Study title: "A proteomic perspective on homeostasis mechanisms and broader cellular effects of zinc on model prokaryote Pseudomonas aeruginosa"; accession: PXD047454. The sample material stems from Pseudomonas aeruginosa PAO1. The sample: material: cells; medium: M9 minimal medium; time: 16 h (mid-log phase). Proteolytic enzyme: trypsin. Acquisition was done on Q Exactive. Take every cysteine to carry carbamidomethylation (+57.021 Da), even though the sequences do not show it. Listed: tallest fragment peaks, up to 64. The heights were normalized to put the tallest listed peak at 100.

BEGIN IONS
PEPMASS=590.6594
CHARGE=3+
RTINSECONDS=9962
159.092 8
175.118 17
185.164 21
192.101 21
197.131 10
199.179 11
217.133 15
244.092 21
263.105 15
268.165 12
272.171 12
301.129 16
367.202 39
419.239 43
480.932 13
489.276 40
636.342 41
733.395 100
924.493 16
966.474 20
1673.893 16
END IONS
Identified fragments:
159.092	immonium W
175.118	y_1+
268.165	int(PGL)
367.202	y_7++
489.276	y_5+
636.342	y_6+
733.395	y_7+
924.493	b_8+
Possible peptides:
1. VKNPGLWELPFGVSAR [very likely, 90%]
PTMs: none
Elemental formula: C83H128N22O21
Calculated mass: 1768.9624 Da
Precursor mass error: -3.4 ppm
Bonds covered: 5 of 15
Protein: NADH-quinone oxidoreductase subunit F (nuoF, Q9I0J7)
Position in protein: 266-281
Protein's organism: Pseudomonas aeruginosa
Neutral mass: 1768.956 Da
Residues whose order the peaks leave open: V1-E8, G12-A15